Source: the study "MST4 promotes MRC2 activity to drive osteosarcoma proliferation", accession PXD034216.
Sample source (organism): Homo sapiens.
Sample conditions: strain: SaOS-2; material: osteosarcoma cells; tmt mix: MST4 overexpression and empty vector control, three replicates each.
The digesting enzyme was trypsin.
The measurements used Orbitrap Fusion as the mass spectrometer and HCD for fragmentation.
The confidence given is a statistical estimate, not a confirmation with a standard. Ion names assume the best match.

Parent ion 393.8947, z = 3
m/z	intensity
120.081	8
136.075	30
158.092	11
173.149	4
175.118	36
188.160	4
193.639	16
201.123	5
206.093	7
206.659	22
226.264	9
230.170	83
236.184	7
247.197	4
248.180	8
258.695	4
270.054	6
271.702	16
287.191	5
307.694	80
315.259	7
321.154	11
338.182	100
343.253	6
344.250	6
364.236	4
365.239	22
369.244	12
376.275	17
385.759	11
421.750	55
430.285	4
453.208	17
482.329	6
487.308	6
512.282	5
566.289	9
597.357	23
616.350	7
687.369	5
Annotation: y1 at 175.12, y2 at 338.18, y4 at 566.29, b1^2 at 193.64, b3^2 at 307.69, b5^2 at 421.75, y1-NH3 at 158.09, y2-NH3 at 321.15, b3-NH3 at 597.36, Y immonium at 136.08, cleaved tag at 230.17
Proposed peptide: (+229.16)-RVEEVYR, 90%
Bond coverage: 4 of 6
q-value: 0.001
From protein: Rho family-interacting cell polarization regulator 2 (RIPOR2, Q9Y4F9)
Location: 73-79
Organism: Homo sapiens
Precursor neutral mass: 1178.662 Da
Order not fixed by the main ion series: V2-E3, E4-V5